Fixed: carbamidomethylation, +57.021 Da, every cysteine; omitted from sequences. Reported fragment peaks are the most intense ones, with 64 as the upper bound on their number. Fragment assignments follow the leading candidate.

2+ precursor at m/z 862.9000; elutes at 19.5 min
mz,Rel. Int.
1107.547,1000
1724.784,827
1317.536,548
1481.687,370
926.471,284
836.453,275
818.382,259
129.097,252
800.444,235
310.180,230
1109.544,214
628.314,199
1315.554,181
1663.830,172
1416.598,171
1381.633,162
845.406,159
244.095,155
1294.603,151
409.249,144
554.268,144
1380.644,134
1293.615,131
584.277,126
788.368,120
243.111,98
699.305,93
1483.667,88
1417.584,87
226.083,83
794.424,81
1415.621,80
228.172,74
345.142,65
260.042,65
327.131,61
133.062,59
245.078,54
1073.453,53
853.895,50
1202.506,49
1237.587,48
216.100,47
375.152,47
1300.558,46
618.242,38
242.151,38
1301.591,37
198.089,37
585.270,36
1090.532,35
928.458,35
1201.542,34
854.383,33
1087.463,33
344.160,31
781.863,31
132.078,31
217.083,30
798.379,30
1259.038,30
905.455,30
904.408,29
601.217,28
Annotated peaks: y2 +KY 310.180 | y3 +V 409.249 | y6 +RND 794.424 | y9 +PSE 1107.547 | y9^2 554.268 | y11 +GE 1293.615 | y12 +S 1380.644 | y13 +T 1481.687 | b2 +N[+0.9840]Q 244.095 | b3 +T 345.142 | b6 +SGE 618.242 | b10 1087.463 | b13 +NDV 1415.621 | y7-H2O 905.455 | y9-NH3 1090.532 | b2-H2O 226.083 | b3-H2O 327.131 | b6-NH3 601.217 | b13-H2O^2 699.305 | a2 216.100 | prec-H2O^2 853.895 | prec-NH3^2 854.383 | prec 1724.784 | internal TSGE 375.152
Candidates, best first: {"N[+0.9840]QTSGEPSERNDVKY": "tentative", "NQ[+0.9840]TSGEPSERNDVKY": "tentative"}

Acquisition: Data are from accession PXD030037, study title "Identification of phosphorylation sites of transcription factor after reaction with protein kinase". Organism(s): Malus domestica. Recorded for this sample: extract: in-gel chymotrypsin digest. Peptides were produced with chymotrypsin as the protease. Instrument used: Q Exactive.